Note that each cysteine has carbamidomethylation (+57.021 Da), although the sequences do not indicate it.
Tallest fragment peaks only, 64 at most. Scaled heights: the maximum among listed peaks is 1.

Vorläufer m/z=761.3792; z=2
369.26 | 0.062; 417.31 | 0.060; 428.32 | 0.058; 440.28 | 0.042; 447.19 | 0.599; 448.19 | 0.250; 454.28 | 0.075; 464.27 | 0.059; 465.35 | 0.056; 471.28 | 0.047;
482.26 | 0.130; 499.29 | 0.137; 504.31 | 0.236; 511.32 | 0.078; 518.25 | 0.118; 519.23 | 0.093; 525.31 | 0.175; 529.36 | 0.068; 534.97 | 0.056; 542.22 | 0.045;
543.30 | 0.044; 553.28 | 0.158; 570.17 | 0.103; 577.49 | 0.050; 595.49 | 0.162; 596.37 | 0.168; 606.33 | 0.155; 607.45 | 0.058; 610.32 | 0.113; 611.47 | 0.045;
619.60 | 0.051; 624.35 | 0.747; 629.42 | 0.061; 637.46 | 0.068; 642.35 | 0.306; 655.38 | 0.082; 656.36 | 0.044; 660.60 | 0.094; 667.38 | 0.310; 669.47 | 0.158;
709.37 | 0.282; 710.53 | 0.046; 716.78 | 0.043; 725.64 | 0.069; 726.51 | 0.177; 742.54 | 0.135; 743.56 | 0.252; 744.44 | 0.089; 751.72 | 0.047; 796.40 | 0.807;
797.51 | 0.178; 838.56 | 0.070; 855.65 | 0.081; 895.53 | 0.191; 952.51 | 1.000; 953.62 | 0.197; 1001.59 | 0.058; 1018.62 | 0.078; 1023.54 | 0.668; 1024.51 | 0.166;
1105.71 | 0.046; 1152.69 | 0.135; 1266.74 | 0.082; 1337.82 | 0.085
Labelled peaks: {"417.31": "y3 +LER", "504.31": "y4 +S", "667.38": "y5 +Y", "796.40": "y6 +E", "895.53": "y7 +V", "952.51": "y8 +G", "1023.54": "y9 +A", "1152.69": "y10 +E", "1266.74": "y11 +N", "669.47": "y12²⁺ +A", "499.29": "b5", "726.51": "b8 +AGV", "1018.62": "b10 +EY", "482.26": "b5-NH3", "553.28": "b6-NH3", "610.32": "b7-NH3", "709.37": "b8-NH3", "838.56": "b9-NH3", "1001.59": "b10-NH3", "471.28": "a5", "611.47": "b7-NH3 13C", "710.53": "b8-NH3 13C", "797.51": "y6 13C", "953.62": "y8 13C", "1024.51": "y9 13C"}
Top candidate: ALANEAGVEYSLER [secure]
PTMs: none; Cleavages seen: 10 of 13; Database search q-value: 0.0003; Protein: Dihydroxy-acid dehydratase (ilvD, P51785); Taxon: Bacillus subtilis; Observed mass: 1520.744 Da; Peptide ends: one end was not made by the enzyme; Order taken from the database: A1-L2, L12-R14

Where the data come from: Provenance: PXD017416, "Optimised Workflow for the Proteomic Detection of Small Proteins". Derived from Bacillus subtilis subsp. subtilis str. 168. Conditions of this sample: strain: 168 trp+; material: cells (intracellular proteins); extract: Arg-C digest; method: LTQ Orbitrap Elite, CID. For these spectra the fragmentation method was CID. Low-resolution MS/MS; allow 0.5 m/z on fragment masses.